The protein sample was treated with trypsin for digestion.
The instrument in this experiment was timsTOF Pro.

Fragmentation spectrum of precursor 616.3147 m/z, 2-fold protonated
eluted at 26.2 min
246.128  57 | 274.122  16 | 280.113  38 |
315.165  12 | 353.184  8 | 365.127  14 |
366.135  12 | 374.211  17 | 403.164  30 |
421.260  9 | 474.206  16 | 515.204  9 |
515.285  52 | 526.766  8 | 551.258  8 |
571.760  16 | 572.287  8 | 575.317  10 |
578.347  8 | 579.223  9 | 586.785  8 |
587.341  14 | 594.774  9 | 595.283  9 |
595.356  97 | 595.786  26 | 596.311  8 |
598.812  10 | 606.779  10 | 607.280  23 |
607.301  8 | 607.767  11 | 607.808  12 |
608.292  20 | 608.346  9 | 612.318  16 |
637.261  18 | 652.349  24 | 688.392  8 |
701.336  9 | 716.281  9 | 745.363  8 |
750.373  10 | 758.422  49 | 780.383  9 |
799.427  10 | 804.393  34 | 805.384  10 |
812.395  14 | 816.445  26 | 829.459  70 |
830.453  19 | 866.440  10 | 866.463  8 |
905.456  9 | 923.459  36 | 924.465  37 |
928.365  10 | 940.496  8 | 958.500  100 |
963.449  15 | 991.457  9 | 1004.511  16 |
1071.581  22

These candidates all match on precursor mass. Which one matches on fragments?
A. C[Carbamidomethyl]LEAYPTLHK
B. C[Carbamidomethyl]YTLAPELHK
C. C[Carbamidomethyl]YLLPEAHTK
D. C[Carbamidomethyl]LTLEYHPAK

C[Carbamidomethyl]LEAYPTLHK, labeled A.

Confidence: confident, 98%
Fragment assignments: 246.128 [a2] | 274.122 [b2] | 403.164 [b3] | 474.206 [b4] | 595.356 [y5] | 607.301 [precursor-H2O++] | 607.808 [precursor-H2O++ isotope] | 637.261 [b5] | 758.422 [y6] | 829.459 [y7] | 940.496 [y8-H2O] | 958.500 [y8] | 1071.581 [y9]